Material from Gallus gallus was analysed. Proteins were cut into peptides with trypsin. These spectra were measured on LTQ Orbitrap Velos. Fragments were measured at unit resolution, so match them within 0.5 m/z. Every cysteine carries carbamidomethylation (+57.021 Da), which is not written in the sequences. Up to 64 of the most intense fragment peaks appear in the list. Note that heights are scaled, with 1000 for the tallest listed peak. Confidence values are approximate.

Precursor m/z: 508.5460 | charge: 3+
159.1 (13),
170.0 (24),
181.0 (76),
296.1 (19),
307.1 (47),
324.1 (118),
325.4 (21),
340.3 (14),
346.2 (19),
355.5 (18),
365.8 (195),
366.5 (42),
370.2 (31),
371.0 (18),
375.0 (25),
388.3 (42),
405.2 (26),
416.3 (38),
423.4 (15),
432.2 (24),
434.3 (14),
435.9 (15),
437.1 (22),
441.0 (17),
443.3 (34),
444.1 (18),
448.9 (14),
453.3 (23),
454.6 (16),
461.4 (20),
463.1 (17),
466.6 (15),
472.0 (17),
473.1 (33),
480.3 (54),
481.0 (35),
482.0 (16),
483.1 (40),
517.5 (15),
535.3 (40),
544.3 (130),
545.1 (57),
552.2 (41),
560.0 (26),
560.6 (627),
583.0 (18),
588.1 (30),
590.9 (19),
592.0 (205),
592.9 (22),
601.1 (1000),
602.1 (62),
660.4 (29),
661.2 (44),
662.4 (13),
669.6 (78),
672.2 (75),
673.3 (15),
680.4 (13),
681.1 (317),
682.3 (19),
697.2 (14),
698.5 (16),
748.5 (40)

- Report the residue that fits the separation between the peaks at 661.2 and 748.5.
  The residue matching the gap of 87.3 is serine (S), residue mass 87.0.

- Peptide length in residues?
  Number of residues: 13.

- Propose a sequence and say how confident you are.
  #1 YCLSDHSCPGAEK, 99%

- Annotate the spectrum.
    324.1 b2
  365.8 y7-H2O++
  432.2 b7++
  437.1 b3
  443.3 y8++
  544.3 y10++
  560.6 b9++
  592.0 y11-H2O++
  601.1 y11++
  661.2 y6
  662.4 y6 iso1
  681.1 y12++
  748.5 y7

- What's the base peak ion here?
  That peak, m/z 601.1, is y11++: the last 11 residues (LSDHSCPGAEK), charge 2+.

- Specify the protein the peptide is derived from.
  WAP four-disulfide core domain 2 (WFDC2, A0A8V0YTD7), residues 76 to 88.

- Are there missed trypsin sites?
  No missed sites.